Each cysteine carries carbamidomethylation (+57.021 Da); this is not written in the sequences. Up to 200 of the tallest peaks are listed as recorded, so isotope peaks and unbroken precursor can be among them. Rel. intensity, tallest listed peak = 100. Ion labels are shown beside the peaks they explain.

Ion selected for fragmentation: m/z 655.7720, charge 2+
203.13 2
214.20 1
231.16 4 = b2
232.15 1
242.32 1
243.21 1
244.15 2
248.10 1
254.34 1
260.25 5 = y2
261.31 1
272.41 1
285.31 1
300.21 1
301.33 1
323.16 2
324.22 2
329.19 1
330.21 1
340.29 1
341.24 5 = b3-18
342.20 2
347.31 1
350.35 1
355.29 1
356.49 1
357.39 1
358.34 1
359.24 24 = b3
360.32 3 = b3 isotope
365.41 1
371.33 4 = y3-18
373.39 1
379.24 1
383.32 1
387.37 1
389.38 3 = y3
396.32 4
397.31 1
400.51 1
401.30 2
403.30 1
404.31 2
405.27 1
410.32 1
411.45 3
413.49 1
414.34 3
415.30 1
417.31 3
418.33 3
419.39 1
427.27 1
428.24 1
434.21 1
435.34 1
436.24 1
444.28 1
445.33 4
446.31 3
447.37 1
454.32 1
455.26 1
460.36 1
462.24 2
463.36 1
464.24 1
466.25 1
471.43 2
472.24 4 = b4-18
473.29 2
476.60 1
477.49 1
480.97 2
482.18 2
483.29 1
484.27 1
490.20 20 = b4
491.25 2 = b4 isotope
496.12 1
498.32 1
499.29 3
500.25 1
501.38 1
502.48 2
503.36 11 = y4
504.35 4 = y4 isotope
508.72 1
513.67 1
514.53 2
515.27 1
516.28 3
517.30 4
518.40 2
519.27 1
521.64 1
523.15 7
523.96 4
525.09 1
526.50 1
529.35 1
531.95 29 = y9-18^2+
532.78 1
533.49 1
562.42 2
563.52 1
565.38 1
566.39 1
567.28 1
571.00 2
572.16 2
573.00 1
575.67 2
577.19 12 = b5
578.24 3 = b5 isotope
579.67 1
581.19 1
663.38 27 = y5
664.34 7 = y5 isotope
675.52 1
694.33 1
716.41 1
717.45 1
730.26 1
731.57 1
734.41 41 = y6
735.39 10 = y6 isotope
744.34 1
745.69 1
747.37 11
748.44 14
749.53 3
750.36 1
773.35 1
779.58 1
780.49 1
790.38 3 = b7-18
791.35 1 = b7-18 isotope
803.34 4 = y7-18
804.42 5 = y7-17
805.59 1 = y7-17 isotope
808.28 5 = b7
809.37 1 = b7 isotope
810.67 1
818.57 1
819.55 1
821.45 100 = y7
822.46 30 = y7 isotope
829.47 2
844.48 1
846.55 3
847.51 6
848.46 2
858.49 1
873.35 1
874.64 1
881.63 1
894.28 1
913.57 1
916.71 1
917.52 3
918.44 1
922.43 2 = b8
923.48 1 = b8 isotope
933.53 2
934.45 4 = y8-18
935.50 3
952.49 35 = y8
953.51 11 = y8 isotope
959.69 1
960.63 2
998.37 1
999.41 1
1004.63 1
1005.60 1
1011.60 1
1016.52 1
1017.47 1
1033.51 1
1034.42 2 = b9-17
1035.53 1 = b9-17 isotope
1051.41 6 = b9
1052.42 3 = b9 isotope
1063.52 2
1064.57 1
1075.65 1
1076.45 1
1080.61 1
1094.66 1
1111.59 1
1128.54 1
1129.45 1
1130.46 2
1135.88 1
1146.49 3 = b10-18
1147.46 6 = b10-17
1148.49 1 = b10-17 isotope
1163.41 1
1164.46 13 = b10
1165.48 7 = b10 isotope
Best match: DDQMSACNEIK (99%)
Formula: C50H83N15O22S2 | Intensity explained: 66% | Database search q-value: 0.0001 | Protein match: Uncharacterized protein (Bd2058, Q6MLF3) | Location: 413-423 | Protein's organism: Bdellovibrio bacteriovorus | Neutral mass: 1309.529 Da

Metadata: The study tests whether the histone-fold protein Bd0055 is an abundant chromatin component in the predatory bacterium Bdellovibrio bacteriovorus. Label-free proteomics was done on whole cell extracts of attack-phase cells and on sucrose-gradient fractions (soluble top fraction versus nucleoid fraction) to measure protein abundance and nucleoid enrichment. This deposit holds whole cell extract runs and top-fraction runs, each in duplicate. The digestion used trypsin. Fragmentation was done with CID. Fragment m/z values are accurate only to about 0.5.